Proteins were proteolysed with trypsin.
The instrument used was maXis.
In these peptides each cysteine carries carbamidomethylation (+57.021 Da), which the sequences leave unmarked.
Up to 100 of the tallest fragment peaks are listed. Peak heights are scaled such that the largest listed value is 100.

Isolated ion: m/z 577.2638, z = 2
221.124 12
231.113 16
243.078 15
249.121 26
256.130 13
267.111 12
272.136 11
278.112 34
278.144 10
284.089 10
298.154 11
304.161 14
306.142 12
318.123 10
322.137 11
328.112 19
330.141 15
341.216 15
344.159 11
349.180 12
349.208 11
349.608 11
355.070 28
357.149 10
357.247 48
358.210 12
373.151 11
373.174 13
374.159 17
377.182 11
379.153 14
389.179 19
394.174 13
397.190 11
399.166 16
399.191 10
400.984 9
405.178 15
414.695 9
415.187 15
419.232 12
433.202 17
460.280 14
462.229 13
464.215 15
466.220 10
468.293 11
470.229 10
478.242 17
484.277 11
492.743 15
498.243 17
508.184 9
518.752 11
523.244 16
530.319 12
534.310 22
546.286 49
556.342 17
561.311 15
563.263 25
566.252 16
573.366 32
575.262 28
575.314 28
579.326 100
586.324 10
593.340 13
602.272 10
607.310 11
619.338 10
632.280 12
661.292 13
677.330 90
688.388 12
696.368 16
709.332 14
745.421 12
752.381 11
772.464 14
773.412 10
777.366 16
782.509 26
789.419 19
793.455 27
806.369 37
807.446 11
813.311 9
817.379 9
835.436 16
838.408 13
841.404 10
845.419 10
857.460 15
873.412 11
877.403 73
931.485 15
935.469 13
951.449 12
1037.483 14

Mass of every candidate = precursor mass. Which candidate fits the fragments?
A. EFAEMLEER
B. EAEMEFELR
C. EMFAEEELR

Pick A, EFAEMLEER. In terms of matched b and y ions, the counts are 6 for A, 0 for B and 1 for C.

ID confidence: high
Peak labels:
mz,ion
249.121,a(2)
304.161,y(2)
330.141,b(3)-H2O
433.202,y(3)
546.286,y(4)
677.330,y(5)
806.369,y(6)
877.403,y(7)